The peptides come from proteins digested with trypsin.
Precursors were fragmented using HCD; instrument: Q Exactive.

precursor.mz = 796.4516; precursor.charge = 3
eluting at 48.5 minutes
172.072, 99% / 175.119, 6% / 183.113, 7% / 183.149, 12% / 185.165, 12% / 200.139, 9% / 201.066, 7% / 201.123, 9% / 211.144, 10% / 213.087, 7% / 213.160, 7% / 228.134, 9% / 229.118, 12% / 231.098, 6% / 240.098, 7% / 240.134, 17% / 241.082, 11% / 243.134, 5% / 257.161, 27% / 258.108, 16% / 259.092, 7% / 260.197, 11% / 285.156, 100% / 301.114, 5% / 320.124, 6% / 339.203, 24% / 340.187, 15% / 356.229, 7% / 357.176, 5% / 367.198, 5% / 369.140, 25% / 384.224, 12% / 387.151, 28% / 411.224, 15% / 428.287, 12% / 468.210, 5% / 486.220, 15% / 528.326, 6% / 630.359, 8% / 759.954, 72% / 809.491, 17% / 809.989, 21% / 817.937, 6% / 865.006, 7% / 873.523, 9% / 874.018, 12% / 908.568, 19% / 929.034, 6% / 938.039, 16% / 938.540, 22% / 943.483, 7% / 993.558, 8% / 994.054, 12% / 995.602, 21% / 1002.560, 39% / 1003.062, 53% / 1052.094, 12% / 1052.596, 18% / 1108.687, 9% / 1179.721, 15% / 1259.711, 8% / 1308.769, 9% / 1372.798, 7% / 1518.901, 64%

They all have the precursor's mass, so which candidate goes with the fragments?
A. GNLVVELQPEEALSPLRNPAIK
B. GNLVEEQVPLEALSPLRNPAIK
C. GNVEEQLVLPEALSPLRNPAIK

Pick B, GNLVEEQVPLEALSPLRNPAIK.

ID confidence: confident, 99%
Fragment annotation: b2 at 172.072 | internal LS-H2O at 183.113 | internal PL-CO at 183.149 | internal LV-CO at 185.165 | internal NL-CO at 200.139 | internal LS at 201.123 | internal PL at 211.144 | internal LV at 213.160 | internal NL at 228.134 | internal VE at 229.118 | internal EE-CO at 231.098 | internal EQ-H2O at 240.098 | internal EE-H2O at 241.082 | internal LE at 243.134 | a3 at 257.161 | internal EQ at 258.108 | internal EE at 259.092 | y2 at 260.197 | b3 at 285.156 | internal PLE at 340.187 | a4 at 356.229 | internal EQV at 357.176 | b4-NH3 at 367.198 | internal EEQ-H2O at 369.140 | b4 at 384.224 | internal EEQ at 387.151 | internal PLEA at 411.224 | y4 at 428.287 | internal VEEQ at 486.220 | y14(2+) at 759.954 | y15(2+) at 809.491 | y15(2+) 13C at 809.989 | y16-NH3(2+) at 865.006 | y16(2+) at 873.523 | y16(2+) 13C at 874.018 | y8 at 908.568 | y17-H2O(2+) at 929.034 | y17(2+) at 938.039 | y17(2+) 13C at 938.540 | y18-H2O(2+) at 993.558 | y18-NH3(2+) at 994.054 | y9 at 995.602 | y18(2+) at 1002.560 | y18(2+) 13C at 1003.062 | y19(2+) at 1052.094 | y19(2+) 13C at 1052.596 | y10 at 1108.687 | y11 at 1179.721 | y12 at 1308.769 | y14 at 1518.901